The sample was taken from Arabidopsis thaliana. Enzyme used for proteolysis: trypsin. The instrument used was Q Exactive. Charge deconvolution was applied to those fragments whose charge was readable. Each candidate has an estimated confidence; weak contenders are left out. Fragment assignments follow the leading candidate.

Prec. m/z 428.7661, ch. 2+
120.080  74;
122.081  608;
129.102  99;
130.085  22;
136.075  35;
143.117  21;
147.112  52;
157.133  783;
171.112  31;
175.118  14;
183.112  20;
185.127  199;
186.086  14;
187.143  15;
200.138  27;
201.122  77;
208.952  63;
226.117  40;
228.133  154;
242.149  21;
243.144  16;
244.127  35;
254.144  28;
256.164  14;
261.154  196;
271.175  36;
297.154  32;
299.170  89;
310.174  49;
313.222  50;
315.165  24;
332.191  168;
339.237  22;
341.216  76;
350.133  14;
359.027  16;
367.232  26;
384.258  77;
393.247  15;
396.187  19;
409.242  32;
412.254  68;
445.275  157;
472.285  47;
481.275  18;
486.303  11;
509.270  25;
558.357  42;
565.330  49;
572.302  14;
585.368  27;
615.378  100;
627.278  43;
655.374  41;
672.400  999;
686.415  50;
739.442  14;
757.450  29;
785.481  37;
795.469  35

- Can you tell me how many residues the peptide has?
  Number of residues: 9.

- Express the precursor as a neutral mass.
  855.518 Da, where the mass equals 2 times (m/z − 1.00728).

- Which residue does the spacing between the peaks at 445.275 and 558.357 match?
  Spacing 113.082 -> leucine or isoleucine (L/I), residue mass 113.084.

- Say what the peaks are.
  147.112 is y1 +K; 261.154 is y2 +N; 332.191 is y3 +A; 445.275 is y4 +L; 558.357 is y5 +L; 615.378 is y6 +G; 672.400 is y7 +G; 785.481 is y8 +L; 393.247 is y8++; 185.127 is b2 +AL; 242.149 is b3 +G; 299.170 is b4 +G; 412.254 is b5 +L; 129.102 is y1-H2O; 130.085 is y1-NH3; 243.144 is y2-H2O; 244.127 is y2-NH3; 315.165 is y3-NH3; 655.374 is y7-NH3; 157.133 is a2; 271.175 is a4; 384.258 is a5; 143.117 is internal-LG-CO; 171.112 is internal-LG; 186.086 is internal-AN; 228.133 is internal-LGG; 341.216 is internal-LGGL

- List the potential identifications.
  ALGGLLANK (high)

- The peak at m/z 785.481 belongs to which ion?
  m/z 785.481 is labelled y8, which refers to the last 8 residues (LGGLLANK), charge 1+.

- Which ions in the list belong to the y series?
  y1, y2, y3, y4, y5, y6, y7 and y8.

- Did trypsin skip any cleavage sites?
  The peptide contains none.